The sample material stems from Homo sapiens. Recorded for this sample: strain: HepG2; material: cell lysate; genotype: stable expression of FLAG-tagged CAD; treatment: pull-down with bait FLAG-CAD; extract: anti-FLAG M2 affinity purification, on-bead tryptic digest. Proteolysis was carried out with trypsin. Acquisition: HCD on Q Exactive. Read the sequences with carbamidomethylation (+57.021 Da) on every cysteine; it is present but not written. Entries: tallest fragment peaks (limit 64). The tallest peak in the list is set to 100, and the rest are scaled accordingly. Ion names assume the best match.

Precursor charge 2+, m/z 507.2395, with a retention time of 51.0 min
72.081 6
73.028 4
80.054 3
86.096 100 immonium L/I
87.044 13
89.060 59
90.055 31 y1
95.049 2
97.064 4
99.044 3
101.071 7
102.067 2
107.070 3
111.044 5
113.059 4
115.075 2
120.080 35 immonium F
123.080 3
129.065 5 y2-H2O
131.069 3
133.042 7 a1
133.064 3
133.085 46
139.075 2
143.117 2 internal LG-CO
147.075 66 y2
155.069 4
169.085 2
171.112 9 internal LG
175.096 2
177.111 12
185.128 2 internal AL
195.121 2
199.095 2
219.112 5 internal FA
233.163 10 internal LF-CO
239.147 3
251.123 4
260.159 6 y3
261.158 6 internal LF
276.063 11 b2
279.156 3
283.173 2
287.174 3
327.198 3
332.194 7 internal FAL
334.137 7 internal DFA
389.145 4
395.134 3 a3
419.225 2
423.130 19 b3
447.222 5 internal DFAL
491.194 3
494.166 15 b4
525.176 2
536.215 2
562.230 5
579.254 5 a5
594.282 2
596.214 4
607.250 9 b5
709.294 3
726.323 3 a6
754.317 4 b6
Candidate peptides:
- CDFALFLGA: firm, 99%
PTMs: only the fixed ones
Precursor error: -4.3 ppm
Explained intensity: 61%
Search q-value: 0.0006
Specificity: one end was not made by the enzyme